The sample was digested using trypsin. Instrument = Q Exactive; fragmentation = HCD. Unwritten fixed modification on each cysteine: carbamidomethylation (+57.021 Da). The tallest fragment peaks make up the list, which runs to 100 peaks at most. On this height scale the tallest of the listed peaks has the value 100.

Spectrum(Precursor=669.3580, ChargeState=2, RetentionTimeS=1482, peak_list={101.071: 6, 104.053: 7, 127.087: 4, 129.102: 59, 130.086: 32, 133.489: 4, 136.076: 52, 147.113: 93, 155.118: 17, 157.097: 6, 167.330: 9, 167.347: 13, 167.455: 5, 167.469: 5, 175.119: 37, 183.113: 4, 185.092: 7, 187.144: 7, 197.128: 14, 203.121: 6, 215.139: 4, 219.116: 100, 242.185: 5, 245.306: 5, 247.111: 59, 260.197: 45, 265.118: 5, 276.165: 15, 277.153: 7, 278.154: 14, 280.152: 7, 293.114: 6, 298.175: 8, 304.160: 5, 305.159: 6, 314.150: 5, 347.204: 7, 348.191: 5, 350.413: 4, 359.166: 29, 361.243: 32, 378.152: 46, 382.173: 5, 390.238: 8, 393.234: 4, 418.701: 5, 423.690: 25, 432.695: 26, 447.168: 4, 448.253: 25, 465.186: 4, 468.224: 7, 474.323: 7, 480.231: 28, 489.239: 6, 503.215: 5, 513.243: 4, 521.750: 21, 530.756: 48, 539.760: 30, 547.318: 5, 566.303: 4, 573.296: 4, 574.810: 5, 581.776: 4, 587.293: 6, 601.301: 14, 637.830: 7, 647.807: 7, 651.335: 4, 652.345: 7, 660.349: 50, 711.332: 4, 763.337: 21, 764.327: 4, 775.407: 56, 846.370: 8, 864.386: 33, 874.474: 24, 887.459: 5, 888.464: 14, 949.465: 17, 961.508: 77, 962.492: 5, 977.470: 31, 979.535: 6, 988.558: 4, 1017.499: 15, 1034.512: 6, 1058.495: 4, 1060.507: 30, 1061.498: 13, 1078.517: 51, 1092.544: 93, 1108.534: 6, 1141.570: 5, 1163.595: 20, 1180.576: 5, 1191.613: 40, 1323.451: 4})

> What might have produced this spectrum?
RSDSGPYTLTIK
Assignment confidence: 99%

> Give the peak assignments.
147.113 = y_1; 260.197 = y_2; 361.243 = y_3; 474.323 = y_4; 979.535 = y_9; 359.166 = b_3; 503.215 = b_5; 763.337 = b_7; 382.173 = b_7++; 864.386 = b_8; 432.695 = b_8++; 977.470 = b_9; 489.239 = b_9++; 1078.517 = b_10; 539.760 = b_10++; 1191.613 = b_11; 129.102 = y_1-H2O; 130.086 = y_1-NH3; 242.185 = y_2-H2O; 1163.595 = y_11-H2O; 846.370 = b_8-H2O; 423.690 = b_8-H2O++; 480.231 = b_9-H2O++; 1060.507 = b_10-H2O; 1061.498 = b_10-NH3; 530.756 = b_10-H2O++; 587.293 = b_11-H2O++; 660.349 = prec-H2O++; 187.144 = internal TL-CO; 197.128 = internal TL-H2O; 215.139 = internal TL; 265.118 = internal YT; 136.076 = Y immonium
Likely co-fragmented peptide: M(ox)VMSVNNVTATR/2 at m/z 669.83, with 175.119 = y_1; 247.111 = b_2; 276.165 = y_2; 347.204 = y_3; 378.152 = b_3; 448.253 = y_4; 465.186 = b_4; 547.318 = y_5; 775.407 = y_7; 874.474 = y_8; 961.508 = y_9; 1092.544 = y_10